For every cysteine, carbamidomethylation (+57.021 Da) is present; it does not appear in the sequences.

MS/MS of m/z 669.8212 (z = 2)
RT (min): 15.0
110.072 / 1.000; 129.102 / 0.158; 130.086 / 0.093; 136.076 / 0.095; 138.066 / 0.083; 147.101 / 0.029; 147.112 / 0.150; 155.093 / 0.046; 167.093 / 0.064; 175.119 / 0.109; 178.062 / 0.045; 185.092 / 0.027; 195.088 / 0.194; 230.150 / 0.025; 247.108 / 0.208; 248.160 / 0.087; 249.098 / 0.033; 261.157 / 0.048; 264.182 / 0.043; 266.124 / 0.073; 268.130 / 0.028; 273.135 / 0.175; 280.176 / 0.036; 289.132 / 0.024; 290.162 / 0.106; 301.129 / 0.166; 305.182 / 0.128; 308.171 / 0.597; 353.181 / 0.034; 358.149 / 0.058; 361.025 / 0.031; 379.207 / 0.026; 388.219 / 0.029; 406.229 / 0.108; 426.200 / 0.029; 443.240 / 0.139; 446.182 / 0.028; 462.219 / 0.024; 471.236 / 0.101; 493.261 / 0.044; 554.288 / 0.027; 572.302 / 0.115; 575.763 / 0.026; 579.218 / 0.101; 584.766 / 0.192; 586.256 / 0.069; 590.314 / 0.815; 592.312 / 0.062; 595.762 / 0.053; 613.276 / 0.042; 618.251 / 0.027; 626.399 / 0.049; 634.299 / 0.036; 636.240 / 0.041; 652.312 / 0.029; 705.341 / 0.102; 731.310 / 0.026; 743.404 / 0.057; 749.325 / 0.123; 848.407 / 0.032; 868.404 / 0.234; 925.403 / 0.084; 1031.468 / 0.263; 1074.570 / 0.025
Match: LGHYYDPSTGTK (prob. 99%)
PTMs: none; Elemental formula: C60H87N15O20; Precursor mass error: +2.0 ppm; Share of listed intensity explained: 79%; Cleavages seen: 11 of 11; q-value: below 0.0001; Precursor neutral mass: 1337.628 Da
Assignments:
110.072 / 1.000 imm(H); 129.102 / 0.158 y1-H2O+; 130.086 / 0.093 y1-NH3+; 136.076 / 0.095 imm(Y); 138.066 / 0.083 unassigned; 147.101 / 0.029 unassigned; 147.112 / 0.150 y1+; 155.093 / 0.046 unassigned; 167.093 / 0.064 int(GH-CO); 175.119 / 0.109 unassigned; 178.062 / 0.045 unassigned; 185.092 / 0.027 int(PS); 195.088 / 0.194 int(GH); 230.150 / 0.025 y2-H2O+; 247.108 / 0.208 unassigned; 248.160 / 0.087 y2+; 249.098 / 0.033 unassigned; 261.157 / 0.048 unassigned; 264.182 / 0.043 unassigned; 266.124 / 0.073 unassigned; 268.130 / 0.028 unassigned; 273.135 / 0.175 int(HY-CO); 280.176 / 0.036 a3+; 289.132 / 0.024 unassigned; 290.162 / 0.106 b3-H2O+; 301.129 / 0.166 int(HY); 305.182 / 0.128 y3+; 308.171 / 0.597 b3+; 353.181 / 0.034 unassigned; 358.149 / 0.058 int(GHY); 361.025 / 0.031 unassigned; 379.207 / 0.026 unassigned; 388.219 / 0.029 y4-H2O+; 406.229 / 0.108 y4+; 426.200 / 0.029 unassigned; 443.240 / 0.139 a4+; 446.182 / 0.028 unassigned; 462.219 / 0.024 unassigned; 471.236 / 0.101 b4+; 493.261 / 0.044 y5+; 554.288 / 0.027 unassigned; 572.302 / 0.115 y6-H2O+; 575.763 / 0.026 y10-H2O++; 579.218 / 0.101 int(HYYD); 584.766 / 0.192 y10++; 586.256 / 0.069 unassigned; 590.314 / 0.815 y6+; 592.312 / 0.062 unassigned; 595.762 / 0.053 unassigned; 613.276 / 0.042 y11++; 618.251 / 0.027 unassigned; 626.399 / 0.049 unassigned; 634.299 / 0.036 b5+; 636.240 / 0.041 unassigned; 652.312 / 0.029 unassigned; 705.341 / 0.102 y7+; 731.310 / 0.026 b6-H2O+; 743.404 / 0.057 unassigned; 749.325 / 0.123 b6+; 848.407 / 0.032 unassigned; 868.404 / 0.234 y8+; 925.403 / 0.084 unassigned; 1031.468 / 0.263 y9+; 1074.570 / 0.025 unassigned

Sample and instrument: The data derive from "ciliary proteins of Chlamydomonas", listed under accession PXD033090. The sample analysed here came from Chlamydomonas reinhardtii. Protein cleavage by trypsin. Fragmentation by HCD; spectra measured on Q Exactive HF.